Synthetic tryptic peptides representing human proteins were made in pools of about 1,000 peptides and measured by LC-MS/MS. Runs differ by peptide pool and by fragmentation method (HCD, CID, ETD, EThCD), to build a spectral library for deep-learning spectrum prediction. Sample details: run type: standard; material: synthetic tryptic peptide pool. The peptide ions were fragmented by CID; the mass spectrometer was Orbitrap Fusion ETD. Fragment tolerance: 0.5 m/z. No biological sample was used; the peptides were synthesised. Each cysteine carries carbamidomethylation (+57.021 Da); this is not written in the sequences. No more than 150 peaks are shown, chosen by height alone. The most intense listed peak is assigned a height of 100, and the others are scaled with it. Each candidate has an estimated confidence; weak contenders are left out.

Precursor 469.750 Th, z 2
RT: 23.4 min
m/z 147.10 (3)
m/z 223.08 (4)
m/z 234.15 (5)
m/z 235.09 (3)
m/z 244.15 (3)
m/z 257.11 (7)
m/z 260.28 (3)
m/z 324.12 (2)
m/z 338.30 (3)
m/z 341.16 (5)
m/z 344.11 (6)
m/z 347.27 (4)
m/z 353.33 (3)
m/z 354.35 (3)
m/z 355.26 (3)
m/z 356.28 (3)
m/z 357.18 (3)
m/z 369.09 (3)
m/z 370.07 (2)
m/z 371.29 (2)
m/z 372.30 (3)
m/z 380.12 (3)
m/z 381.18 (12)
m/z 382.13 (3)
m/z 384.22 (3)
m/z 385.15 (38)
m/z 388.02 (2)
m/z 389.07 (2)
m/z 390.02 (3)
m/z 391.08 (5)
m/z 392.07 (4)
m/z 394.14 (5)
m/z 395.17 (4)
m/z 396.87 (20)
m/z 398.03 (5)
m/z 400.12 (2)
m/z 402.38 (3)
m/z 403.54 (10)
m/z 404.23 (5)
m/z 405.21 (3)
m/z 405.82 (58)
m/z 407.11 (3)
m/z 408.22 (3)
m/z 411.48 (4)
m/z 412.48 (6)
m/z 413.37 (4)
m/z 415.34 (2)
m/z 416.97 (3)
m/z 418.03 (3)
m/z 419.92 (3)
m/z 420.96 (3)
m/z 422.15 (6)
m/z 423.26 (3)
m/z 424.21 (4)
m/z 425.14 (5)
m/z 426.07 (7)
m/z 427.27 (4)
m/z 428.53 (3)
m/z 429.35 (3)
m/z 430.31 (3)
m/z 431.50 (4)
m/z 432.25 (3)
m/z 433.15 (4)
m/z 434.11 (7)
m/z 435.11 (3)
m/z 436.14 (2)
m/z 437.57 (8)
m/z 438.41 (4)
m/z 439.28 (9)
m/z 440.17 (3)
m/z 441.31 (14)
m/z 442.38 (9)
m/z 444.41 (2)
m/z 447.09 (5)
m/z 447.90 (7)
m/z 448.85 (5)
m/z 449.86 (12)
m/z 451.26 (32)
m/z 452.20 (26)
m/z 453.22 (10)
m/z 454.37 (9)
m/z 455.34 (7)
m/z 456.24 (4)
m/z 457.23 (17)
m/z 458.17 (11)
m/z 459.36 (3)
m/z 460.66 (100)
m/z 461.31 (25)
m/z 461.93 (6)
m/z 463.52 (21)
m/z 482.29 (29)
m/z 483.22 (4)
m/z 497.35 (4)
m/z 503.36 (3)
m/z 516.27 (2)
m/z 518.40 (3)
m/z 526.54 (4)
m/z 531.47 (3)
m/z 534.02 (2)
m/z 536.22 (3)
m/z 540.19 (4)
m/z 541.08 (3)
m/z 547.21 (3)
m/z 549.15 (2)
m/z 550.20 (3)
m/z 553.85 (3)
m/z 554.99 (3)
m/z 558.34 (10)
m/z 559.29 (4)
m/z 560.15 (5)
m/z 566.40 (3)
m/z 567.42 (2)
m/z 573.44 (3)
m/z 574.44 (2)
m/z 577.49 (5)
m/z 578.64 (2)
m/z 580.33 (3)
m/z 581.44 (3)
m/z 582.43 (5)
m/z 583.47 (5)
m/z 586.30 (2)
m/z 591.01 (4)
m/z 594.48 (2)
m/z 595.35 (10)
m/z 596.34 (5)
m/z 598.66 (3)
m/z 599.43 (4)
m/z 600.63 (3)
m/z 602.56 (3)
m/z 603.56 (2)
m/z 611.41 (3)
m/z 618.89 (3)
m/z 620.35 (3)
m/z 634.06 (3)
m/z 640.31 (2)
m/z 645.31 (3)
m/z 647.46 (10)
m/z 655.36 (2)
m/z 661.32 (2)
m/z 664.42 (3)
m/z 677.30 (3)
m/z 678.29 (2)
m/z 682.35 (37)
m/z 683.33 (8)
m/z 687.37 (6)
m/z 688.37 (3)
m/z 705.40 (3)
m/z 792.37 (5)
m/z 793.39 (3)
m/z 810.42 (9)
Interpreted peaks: y1 +K 147.10 | y2 +S 234.15 | y3 +F 381.18 | y4 +T 482.29 | y5 +L 595.35 | y6 +S 682.35 | y7 +Q 810.42 | y7++ 405.82 | y8++ +A 441.31 | b3 +GAQ 257.11 | b4 +S 344.11 | b5 +L 457.23 | b6 +T 558.34 | b7 +F 705.40 | b5-H2O 439.28 | b7-H2O 687.37 | parent-H2O++ 460.66 | y3 iso1 382.13 | y4 iso1 483.22 | b6 iso1 559.29 | y5 iso1 596.34 | y6 iso1 683.33
Best candidate: GAQSLTFSK [0.99]
PTMs: none; Intensity explained: 36%; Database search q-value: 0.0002; Observed mass: 937.485 Da; Specificity: one end was not made by the enzyme